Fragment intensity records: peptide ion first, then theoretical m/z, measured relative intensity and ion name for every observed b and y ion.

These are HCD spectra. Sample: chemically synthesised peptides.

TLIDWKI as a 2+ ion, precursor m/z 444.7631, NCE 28
132.102 62 y1
215.139 884 b2
260.197 479 y2
328.223 21 b3
337.697 44 y5^2
394.239 14 y6^2
443.250 25 b4
446.276 581 y3
561.303 453 y4
674.387 999 y5
787.471 80 y6

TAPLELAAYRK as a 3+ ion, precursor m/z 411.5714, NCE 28
147.113 44 y1
173.092 289 b2
269.161 40 y4^2
303.214 15 y2
304.679 18 y5^2
361.221 42 y6^2
425.743 88 y7^2
466.277 79 y3
482.285 171 y8^2
512.271 14 b5
530.811 999 y9^2
537.314 187 y4
566.330 44 y10^2
608.352 222 y5
721.436 153 y6
850.478 276 y7
963.562 82 y8

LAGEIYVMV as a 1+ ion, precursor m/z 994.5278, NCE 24
249.127 132 y2
371.193 349 b4
484.277 320 b5
511.258 94 y4
647.340 658 b6
746.408 999 b7
877.449 568 b8

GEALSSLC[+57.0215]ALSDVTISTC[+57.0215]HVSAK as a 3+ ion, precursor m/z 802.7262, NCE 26
147.113 66 y1
187.071 254 b2
258.108 569 b3
305.182 63 y3
371.193 91 b4
458.225 49 b5
545.257 64 b6
702.843 82 y13^2
794.904 232 y15^2
874.919 395 y16^2
889.408 254 b9
889.420 254 y8
931.461 225 y17^2
974.977 515 y18^2
1002.492 195 b10
1002.504 195 y9
1018.493 999 y19^2
1075.035 181 y20^2
1089.525 88 b11
1103.551 217 y10
1110.554 84 y21^2
1317.647 74 y12
1404.667 258 b14
1404.679 258 y13
1517.752 74 b15
1517.763 74 y14

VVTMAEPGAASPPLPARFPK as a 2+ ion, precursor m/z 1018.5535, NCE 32
147.113 4 y1
199.144 69 b2
244.166 41 y2
300.192 158 b3
391.234 18 y3
502.269 98 b5
547.335 14 y4
555.327 12 y10^2
618.372 12 y5
626.364 9 y12^2
631.312 89 b6
703.401 310 y14^2
715.425 188 y6
767.922 34 y15^2
803.441 19 y16^2
856.423 28 b9
868.961 22 y17^2
919.485 80 y18^2
925.562 60 y8
927.460 23 b10
969.019 20 y19^2
1014.492 22 b11
1022.615 497 y9
1109.647 195 y10
1180.684 132 y11
1251.721 39 y12
1308.742 75 y13
1405.795 999 y14
1534.838 118 y15
1605.875 80 y16
1645.873 12 b17
1736.915 22 y17
1837.963 23 y18

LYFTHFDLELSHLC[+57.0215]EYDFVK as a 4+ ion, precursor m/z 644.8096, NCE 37
147.113 999 y1
197.128 137 y3^2
246.181 360 y2
277.155 261 b2
393.250 443 y3
508.277 191 y4
605.782 168 y9^2
649.298 183 y10^2
662.330 64 b5
671.340 210 y5
684.656 201 y16^3
705.840 76 y11^2
718.338 79 y17^3
800.383 144 y6
826.903 91 y13^2
884.417 137 y14^2
924.425 114 b7
957.951 130 y15^2
960.413 527 y7
1026.480 113 y16^2
1073.497 404 y8
1166.552 71 b9
1210.556 168 y9
1297.588 168 y10

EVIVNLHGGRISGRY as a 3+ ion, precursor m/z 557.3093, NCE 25
182.081 212 y1
229.118 349 b2
342.202 114 b3
395.204 14 y3
404.725 16 y7^2
433.236 163 y8^2
441.271 27 b4
501.765 283 y9^2
558.307 216 y10^2
615.329 767 y11^2
664.863 877 y12^2
721.405 999 y13^2
770.939 19 y14^2